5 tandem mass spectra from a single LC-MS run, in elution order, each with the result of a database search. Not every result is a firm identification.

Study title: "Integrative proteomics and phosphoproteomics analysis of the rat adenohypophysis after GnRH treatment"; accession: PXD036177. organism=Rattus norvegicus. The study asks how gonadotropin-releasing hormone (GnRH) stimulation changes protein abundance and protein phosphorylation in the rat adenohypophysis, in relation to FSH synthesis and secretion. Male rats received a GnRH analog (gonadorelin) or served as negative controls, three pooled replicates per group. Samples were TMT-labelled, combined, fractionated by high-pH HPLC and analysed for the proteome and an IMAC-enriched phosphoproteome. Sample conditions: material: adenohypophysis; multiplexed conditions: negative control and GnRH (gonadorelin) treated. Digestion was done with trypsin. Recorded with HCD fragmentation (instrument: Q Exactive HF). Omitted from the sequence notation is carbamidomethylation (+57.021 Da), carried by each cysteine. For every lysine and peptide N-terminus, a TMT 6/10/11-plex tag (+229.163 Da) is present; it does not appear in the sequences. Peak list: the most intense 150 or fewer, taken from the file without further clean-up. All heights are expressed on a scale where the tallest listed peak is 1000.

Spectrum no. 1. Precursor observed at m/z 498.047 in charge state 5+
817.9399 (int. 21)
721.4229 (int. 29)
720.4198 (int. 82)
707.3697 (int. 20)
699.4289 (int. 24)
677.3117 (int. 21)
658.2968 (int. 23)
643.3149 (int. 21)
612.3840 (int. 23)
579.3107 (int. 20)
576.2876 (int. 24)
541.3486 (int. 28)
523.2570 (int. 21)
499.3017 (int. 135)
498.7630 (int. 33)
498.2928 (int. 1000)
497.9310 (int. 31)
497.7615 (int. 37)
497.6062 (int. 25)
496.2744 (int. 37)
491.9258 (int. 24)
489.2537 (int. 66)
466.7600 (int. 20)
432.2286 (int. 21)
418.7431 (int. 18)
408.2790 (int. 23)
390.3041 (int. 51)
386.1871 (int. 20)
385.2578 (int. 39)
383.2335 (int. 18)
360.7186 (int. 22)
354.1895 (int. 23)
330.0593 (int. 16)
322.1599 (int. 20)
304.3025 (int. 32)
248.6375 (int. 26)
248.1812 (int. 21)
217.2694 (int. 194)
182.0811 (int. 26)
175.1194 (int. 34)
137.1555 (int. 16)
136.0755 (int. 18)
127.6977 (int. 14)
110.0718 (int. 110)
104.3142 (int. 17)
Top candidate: not identified
Neutral mass: 2485.199 Da

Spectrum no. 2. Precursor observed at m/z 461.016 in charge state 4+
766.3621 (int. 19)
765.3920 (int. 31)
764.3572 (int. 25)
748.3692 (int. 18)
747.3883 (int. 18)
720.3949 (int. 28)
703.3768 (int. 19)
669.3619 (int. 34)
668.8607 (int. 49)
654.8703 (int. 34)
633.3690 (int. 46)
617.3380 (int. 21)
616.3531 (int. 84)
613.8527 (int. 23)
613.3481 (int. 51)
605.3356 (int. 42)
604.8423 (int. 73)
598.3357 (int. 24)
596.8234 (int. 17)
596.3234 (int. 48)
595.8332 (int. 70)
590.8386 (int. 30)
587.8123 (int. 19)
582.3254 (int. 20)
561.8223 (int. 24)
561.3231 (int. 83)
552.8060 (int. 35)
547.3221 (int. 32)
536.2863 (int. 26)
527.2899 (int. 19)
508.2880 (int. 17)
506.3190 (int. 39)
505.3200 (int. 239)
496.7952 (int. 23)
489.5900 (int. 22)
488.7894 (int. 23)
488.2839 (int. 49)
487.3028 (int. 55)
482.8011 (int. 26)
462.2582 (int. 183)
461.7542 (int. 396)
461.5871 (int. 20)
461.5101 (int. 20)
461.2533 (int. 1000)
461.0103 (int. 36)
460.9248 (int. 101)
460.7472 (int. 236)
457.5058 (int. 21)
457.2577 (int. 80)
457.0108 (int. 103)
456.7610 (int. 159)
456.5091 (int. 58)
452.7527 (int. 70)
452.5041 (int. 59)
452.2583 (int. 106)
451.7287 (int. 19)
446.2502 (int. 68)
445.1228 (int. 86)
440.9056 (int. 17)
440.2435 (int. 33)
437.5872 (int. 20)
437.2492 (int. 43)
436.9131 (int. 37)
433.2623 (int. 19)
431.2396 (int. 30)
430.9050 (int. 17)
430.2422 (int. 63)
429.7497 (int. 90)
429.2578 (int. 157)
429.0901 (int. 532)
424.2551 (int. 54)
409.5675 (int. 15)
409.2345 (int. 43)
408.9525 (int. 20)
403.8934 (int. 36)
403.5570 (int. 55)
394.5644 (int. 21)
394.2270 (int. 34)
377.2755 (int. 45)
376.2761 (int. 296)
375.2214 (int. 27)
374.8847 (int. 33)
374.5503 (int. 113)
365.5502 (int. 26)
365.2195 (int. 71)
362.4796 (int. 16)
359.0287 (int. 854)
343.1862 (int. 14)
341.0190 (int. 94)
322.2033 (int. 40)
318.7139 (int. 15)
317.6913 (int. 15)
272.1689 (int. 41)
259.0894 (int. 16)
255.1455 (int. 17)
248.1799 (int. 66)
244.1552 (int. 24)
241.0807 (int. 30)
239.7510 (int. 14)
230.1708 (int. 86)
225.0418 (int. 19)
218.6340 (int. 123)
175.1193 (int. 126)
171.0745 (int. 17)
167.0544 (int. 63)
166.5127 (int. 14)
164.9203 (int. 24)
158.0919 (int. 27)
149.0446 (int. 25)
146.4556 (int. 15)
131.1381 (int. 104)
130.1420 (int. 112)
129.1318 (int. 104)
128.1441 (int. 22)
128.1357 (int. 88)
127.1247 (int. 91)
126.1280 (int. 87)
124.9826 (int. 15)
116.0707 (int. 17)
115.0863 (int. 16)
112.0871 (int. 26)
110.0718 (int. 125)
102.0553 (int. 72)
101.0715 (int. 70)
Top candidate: RPRPQQESQEK
Conf.: outside chance
Other possibilities: none found
Neutral mass: 1840.035 Da
Peak annotations: y1 at 376.2761; y2 at 505.3200; y3 at 633.3690; y4 at 720.3949; b6++ at 496.7952; b7++ at 561.3231; b7+++ at 374.5503; b8++ at 604.8423; b8+++ at 403.5570; b9++ at 668.8607; b9+++ at 446.2502; y2-H2O at 487.3028; y2-NH3 at 488.2839; y2-H2O++ at 244.1552; y3-NH3 at 616.3531; y4-NH3 at 703.3768; b5-NH3++ at 424.2551; b7-NH3++ at 552.8060; b8-H2O++ at 595.8332; b8-NH3++ at 596.3234; precursor-H2O++++ at 456.5091; precursor-NH3++++ at 456.7610; Imm-Q at 101.0715; Imm-E at 102.0553; Imm-R-NH3 at 112.0871; tag ion at 230.1708; reporter ion at 126.1280; reporter ion at 127.1247; reporter ion at 128.1357; reporter ion at 129.1318; reporter ion at 130.1420; reporter ion at 131.1381; b7+++ isotope at 374.8847; b7+++ 2nd isotope at 375.2214; y1 isotope at 377.2755; b8+++ isotope at 403.8934; precursor-NH3++++ isotope at 457.0108; precursor-NH3++++ 2nd isotope at 457.2577; precursor-NH3++++ 3rd isotope at 457.5058; y2 isotope at 506.3190; b7++ isotope at 561.8223; b8-NH3++ isotope at 596.8234; b9++ isotope at 669.3619

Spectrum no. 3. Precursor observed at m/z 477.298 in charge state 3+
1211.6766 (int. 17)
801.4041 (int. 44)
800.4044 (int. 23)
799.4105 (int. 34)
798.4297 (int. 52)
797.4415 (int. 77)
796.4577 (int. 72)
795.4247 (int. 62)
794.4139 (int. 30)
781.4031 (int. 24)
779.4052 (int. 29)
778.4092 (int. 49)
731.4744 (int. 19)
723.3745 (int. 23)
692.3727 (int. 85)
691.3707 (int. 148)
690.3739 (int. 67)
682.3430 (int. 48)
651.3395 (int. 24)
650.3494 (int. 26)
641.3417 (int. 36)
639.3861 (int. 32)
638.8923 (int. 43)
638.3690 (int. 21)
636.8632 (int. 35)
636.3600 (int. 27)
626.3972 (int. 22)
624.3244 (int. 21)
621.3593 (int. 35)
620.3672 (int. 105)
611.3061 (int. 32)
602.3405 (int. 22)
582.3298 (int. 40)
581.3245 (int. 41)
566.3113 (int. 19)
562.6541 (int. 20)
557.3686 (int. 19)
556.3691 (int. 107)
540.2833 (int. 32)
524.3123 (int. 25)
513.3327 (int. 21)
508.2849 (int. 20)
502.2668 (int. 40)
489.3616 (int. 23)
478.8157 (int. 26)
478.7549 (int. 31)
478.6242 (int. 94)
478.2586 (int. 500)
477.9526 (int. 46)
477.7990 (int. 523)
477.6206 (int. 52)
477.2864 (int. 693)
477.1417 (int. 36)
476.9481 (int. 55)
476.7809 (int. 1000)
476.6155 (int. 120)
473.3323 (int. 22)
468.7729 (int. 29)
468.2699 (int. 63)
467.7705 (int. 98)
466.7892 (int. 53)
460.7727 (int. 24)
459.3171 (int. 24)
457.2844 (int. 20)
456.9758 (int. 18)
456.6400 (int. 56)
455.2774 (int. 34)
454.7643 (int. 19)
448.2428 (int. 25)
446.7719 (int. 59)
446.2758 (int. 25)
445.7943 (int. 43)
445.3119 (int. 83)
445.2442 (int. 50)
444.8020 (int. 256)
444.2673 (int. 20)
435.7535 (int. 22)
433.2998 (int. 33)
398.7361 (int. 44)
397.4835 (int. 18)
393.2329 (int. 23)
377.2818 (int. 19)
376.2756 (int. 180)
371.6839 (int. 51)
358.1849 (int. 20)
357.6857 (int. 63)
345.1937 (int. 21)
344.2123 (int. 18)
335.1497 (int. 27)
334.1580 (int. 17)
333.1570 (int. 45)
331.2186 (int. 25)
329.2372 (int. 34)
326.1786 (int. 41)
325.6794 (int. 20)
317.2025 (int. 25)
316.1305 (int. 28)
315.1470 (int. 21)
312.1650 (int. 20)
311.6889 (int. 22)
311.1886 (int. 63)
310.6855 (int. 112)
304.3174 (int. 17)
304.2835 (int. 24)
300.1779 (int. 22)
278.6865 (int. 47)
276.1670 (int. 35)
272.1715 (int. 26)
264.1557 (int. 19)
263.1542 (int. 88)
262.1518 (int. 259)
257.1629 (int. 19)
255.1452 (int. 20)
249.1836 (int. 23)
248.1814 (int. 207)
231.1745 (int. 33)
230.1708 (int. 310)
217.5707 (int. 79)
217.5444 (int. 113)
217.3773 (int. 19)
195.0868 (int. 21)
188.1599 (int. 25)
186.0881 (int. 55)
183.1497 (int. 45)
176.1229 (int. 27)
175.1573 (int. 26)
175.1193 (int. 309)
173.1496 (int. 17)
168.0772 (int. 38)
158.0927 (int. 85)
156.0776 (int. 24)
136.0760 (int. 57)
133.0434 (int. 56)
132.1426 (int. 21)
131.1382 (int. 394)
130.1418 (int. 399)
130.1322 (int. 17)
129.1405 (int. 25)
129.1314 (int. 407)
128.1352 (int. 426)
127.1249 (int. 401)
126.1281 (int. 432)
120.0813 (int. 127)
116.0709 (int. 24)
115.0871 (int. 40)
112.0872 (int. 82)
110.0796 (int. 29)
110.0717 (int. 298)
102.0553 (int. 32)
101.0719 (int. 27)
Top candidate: no reliable match
Neutral mass: 1428.872 Da

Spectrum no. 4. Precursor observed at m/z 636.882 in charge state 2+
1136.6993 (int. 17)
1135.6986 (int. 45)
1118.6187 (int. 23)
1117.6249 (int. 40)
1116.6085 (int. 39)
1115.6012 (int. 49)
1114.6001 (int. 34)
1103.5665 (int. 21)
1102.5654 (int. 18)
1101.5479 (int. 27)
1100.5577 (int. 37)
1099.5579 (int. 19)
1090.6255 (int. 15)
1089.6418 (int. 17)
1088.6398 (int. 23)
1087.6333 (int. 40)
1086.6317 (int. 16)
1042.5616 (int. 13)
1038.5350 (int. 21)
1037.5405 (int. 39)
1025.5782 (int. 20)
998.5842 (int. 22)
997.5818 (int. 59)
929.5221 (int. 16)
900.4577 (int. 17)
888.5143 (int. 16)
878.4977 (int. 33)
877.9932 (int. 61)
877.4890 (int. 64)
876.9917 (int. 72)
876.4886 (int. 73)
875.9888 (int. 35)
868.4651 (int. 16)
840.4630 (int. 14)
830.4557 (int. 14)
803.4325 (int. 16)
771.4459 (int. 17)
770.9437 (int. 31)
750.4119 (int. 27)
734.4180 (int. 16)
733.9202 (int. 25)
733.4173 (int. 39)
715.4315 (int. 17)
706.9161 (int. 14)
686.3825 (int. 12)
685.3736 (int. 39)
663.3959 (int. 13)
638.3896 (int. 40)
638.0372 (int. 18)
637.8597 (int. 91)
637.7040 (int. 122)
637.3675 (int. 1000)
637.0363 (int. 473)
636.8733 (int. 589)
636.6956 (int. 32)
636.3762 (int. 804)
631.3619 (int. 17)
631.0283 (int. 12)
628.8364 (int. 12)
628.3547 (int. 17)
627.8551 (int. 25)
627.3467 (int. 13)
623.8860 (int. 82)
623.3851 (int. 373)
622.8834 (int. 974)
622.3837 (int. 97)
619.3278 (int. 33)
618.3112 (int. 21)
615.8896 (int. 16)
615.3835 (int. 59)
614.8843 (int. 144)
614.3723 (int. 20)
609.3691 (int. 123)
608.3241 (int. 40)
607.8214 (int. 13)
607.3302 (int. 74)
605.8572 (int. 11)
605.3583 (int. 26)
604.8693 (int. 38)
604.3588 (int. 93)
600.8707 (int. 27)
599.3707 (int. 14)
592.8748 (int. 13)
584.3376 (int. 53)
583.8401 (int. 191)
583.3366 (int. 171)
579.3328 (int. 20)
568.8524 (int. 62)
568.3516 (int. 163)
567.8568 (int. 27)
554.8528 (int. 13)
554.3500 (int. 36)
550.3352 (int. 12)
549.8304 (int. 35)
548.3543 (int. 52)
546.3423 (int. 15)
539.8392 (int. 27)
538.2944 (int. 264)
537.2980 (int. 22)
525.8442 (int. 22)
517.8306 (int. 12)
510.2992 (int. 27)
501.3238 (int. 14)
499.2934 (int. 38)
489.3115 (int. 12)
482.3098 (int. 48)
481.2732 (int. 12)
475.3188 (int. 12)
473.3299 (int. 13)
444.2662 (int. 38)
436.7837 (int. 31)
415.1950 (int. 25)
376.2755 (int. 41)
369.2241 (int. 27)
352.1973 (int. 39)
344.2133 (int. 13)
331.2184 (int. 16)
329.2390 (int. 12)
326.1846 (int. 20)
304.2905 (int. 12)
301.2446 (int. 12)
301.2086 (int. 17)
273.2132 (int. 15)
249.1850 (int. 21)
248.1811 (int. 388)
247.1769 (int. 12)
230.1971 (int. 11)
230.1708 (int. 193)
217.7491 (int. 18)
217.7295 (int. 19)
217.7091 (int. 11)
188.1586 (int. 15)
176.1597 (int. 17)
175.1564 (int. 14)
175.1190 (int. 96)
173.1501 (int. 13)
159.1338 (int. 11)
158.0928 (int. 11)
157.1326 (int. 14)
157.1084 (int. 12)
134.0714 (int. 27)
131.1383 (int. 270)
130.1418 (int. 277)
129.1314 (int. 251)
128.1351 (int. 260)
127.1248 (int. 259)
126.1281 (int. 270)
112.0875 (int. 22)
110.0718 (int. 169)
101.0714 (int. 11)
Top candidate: no reliable match
Neutral mass: 1271.749 Da

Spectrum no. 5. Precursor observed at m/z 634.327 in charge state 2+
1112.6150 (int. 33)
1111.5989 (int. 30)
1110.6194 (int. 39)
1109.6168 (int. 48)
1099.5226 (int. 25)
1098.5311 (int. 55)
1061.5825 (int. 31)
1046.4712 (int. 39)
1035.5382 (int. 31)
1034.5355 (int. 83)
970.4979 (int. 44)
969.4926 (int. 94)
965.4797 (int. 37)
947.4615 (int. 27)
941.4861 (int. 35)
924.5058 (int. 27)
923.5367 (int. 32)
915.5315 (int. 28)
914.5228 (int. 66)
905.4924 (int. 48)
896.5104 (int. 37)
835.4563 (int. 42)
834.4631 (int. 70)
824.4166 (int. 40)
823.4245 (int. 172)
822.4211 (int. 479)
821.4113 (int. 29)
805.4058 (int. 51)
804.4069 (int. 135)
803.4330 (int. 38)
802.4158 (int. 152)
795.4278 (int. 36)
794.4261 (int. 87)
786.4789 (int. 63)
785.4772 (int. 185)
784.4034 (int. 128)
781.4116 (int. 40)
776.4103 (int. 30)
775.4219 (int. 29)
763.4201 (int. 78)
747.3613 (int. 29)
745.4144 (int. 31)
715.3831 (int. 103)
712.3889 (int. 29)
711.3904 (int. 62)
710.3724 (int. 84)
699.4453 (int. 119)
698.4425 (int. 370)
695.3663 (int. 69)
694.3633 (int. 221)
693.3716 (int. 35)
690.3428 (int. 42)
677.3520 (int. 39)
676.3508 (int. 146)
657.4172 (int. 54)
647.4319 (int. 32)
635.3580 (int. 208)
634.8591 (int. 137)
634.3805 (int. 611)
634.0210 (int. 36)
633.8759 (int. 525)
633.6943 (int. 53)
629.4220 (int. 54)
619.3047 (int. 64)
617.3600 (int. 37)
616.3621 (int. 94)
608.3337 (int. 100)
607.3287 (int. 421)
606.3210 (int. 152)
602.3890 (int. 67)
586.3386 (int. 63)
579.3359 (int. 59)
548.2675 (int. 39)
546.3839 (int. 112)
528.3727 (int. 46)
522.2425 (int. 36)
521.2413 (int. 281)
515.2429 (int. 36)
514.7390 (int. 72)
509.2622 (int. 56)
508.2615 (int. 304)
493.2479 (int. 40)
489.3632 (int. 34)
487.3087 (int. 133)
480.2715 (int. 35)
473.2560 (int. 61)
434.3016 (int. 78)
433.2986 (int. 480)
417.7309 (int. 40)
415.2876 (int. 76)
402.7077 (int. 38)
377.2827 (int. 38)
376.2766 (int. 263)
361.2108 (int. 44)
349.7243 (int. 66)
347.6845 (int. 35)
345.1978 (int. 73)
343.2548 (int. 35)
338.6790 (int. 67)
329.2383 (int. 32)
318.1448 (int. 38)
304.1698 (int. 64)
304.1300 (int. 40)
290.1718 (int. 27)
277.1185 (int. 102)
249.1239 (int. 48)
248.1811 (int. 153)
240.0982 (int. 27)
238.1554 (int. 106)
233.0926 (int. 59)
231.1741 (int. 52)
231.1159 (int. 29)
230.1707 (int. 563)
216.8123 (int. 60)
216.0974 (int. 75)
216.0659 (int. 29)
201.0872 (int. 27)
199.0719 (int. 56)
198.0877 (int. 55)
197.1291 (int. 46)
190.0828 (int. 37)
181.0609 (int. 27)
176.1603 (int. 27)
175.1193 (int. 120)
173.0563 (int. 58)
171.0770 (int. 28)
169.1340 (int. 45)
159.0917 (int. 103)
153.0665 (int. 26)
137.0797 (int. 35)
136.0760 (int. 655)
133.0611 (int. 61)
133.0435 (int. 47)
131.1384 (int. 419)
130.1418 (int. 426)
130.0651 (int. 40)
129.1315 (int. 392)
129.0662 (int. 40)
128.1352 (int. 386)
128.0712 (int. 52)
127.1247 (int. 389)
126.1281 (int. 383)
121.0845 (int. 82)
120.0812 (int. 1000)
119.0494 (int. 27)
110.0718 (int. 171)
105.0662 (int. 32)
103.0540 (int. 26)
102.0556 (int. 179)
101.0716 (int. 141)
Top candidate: unknown
Neutral mass: 1266.639 Da